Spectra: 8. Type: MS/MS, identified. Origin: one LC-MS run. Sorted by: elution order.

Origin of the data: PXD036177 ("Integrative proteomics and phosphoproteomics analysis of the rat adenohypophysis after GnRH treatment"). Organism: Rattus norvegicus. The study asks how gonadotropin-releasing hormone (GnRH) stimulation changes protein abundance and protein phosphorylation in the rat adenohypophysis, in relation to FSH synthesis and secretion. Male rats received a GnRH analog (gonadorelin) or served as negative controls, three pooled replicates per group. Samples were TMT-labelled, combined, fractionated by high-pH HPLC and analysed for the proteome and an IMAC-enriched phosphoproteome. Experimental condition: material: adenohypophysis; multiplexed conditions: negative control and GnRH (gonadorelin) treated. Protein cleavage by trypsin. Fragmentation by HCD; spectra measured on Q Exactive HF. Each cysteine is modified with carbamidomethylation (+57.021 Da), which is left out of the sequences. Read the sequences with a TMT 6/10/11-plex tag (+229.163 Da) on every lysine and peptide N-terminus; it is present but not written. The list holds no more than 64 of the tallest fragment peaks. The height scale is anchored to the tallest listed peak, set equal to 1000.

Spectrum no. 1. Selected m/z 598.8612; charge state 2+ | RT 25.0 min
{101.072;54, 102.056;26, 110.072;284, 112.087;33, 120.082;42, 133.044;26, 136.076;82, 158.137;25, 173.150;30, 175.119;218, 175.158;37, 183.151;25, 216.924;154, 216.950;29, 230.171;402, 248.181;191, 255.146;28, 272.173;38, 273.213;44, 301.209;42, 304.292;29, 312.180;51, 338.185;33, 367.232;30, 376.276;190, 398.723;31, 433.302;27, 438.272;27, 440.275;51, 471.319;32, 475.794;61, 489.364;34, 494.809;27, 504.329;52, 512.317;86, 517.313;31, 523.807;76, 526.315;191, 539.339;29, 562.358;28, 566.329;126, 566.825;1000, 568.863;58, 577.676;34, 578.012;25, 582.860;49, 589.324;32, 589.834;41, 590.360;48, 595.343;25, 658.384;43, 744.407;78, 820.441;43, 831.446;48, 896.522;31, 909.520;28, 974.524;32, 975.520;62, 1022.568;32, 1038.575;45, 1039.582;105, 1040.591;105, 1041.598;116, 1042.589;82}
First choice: AHQMVLLR
Probability: 98%
Mods: only the fixed ones | Molecular formula: C50[13C]4H94N15[15N]O12S | Precursor mass error: +1.3 ppm | Bonds covered: 6 of 7 | Taxon: Rattus norvegicus
Assignments: y1 = 175.119; y7 = 896.522; b1 = 301.209; b2 = 438.272; b3 = 566.329; b5²⁺ = 398.723; b6 = 909.520; a1 = 273.213; precursor-NH3²⁺ = 590.360; immonium Q = 101.072; immonium H = 110.072; immonium R-NH3 = 112.087; whole tag = 230.171

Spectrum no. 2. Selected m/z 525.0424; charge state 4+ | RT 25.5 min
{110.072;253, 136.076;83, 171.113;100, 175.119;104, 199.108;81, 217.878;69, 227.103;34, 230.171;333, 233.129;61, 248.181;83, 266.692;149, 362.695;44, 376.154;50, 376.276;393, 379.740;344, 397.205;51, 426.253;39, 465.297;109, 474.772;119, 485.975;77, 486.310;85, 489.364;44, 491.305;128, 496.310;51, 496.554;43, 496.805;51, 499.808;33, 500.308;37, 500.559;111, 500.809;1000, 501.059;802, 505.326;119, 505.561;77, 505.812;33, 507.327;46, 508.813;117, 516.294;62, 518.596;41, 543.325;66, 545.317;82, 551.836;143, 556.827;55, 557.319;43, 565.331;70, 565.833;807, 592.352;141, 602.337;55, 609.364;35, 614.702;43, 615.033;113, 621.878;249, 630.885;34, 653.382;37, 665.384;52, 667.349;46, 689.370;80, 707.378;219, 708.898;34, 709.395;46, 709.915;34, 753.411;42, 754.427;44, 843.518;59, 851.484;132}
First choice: KNIDSNPYDTDK
Probability: 99%
Mods: only the fixed ones | Molecular formula: C83[13C]12H152N19[15N]3O30 | Precursor mass error: +2.2 ppm | Bonds covered: 7 of 11
Assignments: y1 = 376.276; y2 = 491.305; y3 = 592.352; y4 = 707.378; b4²⁺ = 465.297; b5²⁺ = 508.813; b6²⁺ = 565.833; b9²⁺ = 753.411; y4-H2O = 689.370; b5-H2O²⁺ = 499.808; b6-H2O²⁺ = 556.827; b6-NH3²⁺ = 557.319; int PYD = 376.154; immonium Y = 136.076; whole tag = 230.171; b5-H2O²⁺+i = 500.308

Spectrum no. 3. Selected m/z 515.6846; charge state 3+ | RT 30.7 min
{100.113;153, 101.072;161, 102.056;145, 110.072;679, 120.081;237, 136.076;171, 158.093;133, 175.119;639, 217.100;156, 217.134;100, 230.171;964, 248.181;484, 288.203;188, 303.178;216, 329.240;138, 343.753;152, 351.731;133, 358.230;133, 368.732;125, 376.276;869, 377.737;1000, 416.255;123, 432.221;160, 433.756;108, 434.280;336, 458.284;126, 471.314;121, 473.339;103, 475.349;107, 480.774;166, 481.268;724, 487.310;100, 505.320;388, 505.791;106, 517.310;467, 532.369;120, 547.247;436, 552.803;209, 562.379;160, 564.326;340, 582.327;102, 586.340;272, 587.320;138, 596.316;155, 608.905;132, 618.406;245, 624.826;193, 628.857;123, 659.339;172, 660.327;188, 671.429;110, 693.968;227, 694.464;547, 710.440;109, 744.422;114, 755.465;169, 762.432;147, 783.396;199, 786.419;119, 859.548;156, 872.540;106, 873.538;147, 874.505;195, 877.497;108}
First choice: VKPSISVK
Probability: 90%
Mods: only the fixed ones | Molecular formula: C63[13C]12H132N13[15N]3O17 | Precursor mass error: +3.2 ppm | Bonds covered: 5 of 7 | Taxon: Rattus norvegicus
Assignments: y1 = 376.276; y2 = 475.349; y3 = 562.379; y6 = 859.548; y7²⁺ = 608.905; b1 = 329.240; b2²⁺ = 343.753; whole tag = 230.171

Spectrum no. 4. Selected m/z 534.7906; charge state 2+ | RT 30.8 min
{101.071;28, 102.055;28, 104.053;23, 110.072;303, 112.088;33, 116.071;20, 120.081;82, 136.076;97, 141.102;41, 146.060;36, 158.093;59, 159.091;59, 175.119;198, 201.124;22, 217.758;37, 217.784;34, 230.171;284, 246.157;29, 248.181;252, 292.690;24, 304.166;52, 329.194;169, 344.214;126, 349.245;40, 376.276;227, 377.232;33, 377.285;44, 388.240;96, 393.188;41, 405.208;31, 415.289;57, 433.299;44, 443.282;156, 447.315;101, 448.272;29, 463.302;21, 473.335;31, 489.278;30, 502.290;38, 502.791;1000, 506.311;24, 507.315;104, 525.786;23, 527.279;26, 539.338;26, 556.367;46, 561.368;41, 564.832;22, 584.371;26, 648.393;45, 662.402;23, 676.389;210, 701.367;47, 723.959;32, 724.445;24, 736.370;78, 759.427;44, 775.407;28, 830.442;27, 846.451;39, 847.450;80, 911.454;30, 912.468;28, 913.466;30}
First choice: FALDM[Oxidation]AR
Probability: 99%
Mods: oxidation on M5 | Molecular formula: C44[13C]4H78N11[15N]O13S | Precursor mass error: +2.8 ppm | Bonds covered: 6 of 6 | Taxon: Rattus norvegicus
Assignments: y1 = 175.119; y2 = 246.157; y3 = 393.188; b1 = 377.232; b2 = 448.272; b3 = 561.368; b4 = 676.389; y1-NH3 = 158.093; y3-CH4SO = 329.194; b5-CH4SO = 759.427; a1 = 349.245; a4 = 648.393; precursor-CH4SO²⁺ = 502.791; precursor-H2O²⁺ = 525.786; immonium M = 104.053; immonium R-NH3 = 112.088; immonium F = 120.081; whole tag = 230.171

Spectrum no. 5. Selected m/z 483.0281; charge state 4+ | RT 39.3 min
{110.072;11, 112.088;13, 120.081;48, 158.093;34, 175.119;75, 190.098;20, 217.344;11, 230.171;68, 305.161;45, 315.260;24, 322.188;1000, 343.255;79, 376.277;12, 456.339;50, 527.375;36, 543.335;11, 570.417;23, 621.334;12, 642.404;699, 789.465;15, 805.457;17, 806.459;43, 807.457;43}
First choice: IAEQVEIFHQEK
Probability: 90%
Mods: only the fixed ones | Molecular formula: C82[13C]8H143N19[15N]2O25 | Precursor mass error: +3.1 ppm | Bonds covered: 3 of 11 | Taxon: Rattus norvegicus
Assignments: y1 = 376.277; b1 = 343.255; b3 = 543.335; y8-NH3²⁺ = 621.334; a1 = 315.260; immonium H = 110.072; immonium F = 120.081; whole tag = 230.171

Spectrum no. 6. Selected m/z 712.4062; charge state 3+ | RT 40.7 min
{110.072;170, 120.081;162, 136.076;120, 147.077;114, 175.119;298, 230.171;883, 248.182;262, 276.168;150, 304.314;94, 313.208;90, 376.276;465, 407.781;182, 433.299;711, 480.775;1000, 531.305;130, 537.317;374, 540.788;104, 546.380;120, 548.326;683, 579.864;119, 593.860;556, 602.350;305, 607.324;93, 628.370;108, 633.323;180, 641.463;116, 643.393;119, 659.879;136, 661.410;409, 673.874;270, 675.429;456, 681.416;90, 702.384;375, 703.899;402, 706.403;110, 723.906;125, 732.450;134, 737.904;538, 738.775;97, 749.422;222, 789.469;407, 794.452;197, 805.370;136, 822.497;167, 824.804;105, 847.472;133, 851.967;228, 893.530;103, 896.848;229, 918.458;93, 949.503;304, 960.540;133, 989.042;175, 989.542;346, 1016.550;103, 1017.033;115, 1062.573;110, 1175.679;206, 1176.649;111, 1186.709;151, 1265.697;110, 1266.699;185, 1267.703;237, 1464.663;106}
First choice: EKEDLLCGAIDGK
Probability: 99%
Mods: only the fixed ones | Molecular formula: C84[13C]12H162N19[15N]3O29S | Precursor mass error: +2.6 ppm | Bonds covered: 9 of 12 | Taxon: Rattus norvegicus
Assignments: y1 = 376.276; y2 = 433.299; y3 = 548.326; y4 = 661.410; y5 = 732.450; y6 = 789.469; y7 = 949.503; y9 = 1175.679; b4 = 960.540; b4²⁺ = 480.775; b5²⁺ = 537.317; b6 = 1186.709; b6²⁺ = 593.860; b7²⁺ = 673.874; b8²⁺ = 702.384; b9²⁺ = 737.904; b10²⁺ = 794.452; b11²⁺ = 851.967; y4-H2O = 643.393; precursor-H2O³⁺ = 706.403; whole tag = 230.171

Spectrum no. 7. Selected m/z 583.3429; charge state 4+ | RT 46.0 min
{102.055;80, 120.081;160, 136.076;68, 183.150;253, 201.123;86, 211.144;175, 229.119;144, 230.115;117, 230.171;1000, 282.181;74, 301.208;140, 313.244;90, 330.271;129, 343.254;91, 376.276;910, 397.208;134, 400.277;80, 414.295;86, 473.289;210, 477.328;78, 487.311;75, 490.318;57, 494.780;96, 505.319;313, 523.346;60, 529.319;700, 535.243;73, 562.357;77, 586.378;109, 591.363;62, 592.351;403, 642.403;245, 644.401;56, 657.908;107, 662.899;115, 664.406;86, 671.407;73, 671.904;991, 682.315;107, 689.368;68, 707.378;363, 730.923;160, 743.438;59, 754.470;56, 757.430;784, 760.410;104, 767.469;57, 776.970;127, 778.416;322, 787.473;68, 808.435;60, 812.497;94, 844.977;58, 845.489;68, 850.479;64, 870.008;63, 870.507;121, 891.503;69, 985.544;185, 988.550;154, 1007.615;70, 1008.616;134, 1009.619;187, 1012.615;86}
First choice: ALDIDLDKPLADSEK
Probability: 99%
Mods: only the fixed ones | Molecular formula: C95[13C]12H179N20[15N]3O33 | Precursor mass error: +3.2 ppm | Bonds covered: 14 of 14 | Taxon: Rattus norvegicus
Assignments: y1 = 376.276; y2 = 505.319; y3 = 592.351; y4 = 707.378; y5 = 778.416; y6 = 891.503; y7 = 988.550; y7²⁺ = 494.780; y9²⁺ = 730.923; y11²⁺ = 844.977; b1 = 301.208; b2 = 414.295; b3 = 529.319; b4 = 642.403; b5 = 757.430; b6 = 870.507; b7 = 985.544; b8²⁺ = 671.904; b10²⁺ = 776.970; b11²⁺ = 812.497; b12²⁺ = 870.008; y2-H2O = 487.311; y4-H2O = 689.368; y5-H2O = 760.410; y8-H2O²⁺ = 664.406; b8-H2O²⁺ = 662.899; int PL-CO = 183.150; int LD-CO = 201.123; int PL = 211.144; int LD = 229.119; int PLA = 282.181; int PLAD = 397.208; int DK = 473.289; int LDK = 586.378; immonium E = 102.055; whole tag = 230.171

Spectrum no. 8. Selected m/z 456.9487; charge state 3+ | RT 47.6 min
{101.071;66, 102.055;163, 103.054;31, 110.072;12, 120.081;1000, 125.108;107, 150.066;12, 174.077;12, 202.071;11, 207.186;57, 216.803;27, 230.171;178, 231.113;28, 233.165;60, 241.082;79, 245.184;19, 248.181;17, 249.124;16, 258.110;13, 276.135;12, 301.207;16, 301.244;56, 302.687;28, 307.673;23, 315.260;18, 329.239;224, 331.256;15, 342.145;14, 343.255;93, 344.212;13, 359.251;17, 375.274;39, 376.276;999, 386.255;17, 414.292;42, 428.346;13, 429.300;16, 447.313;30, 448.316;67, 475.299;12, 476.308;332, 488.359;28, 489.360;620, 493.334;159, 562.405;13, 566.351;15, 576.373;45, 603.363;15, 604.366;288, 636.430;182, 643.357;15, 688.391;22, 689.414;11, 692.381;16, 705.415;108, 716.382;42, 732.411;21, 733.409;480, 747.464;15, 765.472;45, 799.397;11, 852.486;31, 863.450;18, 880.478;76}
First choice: VFQEFIK
Probability: 99%
Mods: only the fixed ones | Molecular formula: C61[13C]8H107N11[15N]2O15 | Precursor mass error: +1.8 ppm | Bonds covered: 6 of 6
Assignments: y1 = 376.276; y2 = 489.360; y2²⁺ = 245.184; y3 = 636.430; y4 = 765.472; b1 = 329.239; b2 = 476.308; b3 = 604.366; b4 = 733.409; b5 = 880.478; y1-NH3 = 359.251; y4-H2O = 747.464; b4-NH3 = 716.382; b5-NH3 = 863.450; a1 = 301.244; a2 = 448.316; a3 = 576.373; a4 = 705.415; a5 = 852.486; int QE = 258.110; int FQ = 276.135; immonium Q = 101.071; immonium E = 102.055; immonium F = 120.081; whole tag = 230.171